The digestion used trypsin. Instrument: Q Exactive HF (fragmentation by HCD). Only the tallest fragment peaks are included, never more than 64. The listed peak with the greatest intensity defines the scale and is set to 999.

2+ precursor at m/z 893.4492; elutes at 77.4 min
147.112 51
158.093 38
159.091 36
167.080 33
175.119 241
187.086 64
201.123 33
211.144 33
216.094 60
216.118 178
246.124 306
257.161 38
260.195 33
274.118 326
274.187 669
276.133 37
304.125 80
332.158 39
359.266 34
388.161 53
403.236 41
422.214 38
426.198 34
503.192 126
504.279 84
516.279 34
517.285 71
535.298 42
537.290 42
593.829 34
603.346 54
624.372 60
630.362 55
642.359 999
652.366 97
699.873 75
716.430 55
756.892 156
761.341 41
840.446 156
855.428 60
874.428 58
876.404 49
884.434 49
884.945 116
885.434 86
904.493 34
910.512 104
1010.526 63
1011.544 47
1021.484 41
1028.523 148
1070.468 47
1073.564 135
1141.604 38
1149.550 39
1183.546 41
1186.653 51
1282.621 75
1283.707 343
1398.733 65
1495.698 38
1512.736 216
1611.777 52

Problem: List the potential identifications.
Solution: SWNDPLYH(+57.02)LVTEVR
How sure: probable

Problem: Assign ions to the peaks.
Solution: {"642.36": "y10++", "274.19": "y2", "1283.71": "y10", "274.12": "b2", "246.12": "a2", "175.12": "y1", "756.89": "y12++", "1073.56": "y8", "503.19": "b4", "884.95": "parent-NH3++", "910.51": "y7", "504.28": "y4", "699.87": "y11++", "1282.62": "b10", "1398.73": "y11", "716.43": "y6", "603.35": "y5", "388.16": "b3", "1611.78": "b13", "1186.65": "y9", "884.43": "parent-H2O++", "1070.47": "b8", "537.29": "y8++", "403.24": "y3", "1183.55": "b9", "257.16": "y2-NH3", "158.09": "y1-NH3", "1495.70": "b12-NH3", "159.09": "Imm-W", "593.83": "y9++", "201.12": "internal VT", "211.14": "internal PL"}

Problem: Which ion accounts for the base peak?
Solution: The peak at m/z 642.359 is assigned to y10++, which represents the last 10 residues (PLYHLVTEVR), charge 2+.

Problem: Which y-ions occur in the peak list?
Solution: y1, y2, y3, y4, y5, y6, y7, y8, y9, y10, y11 and y12.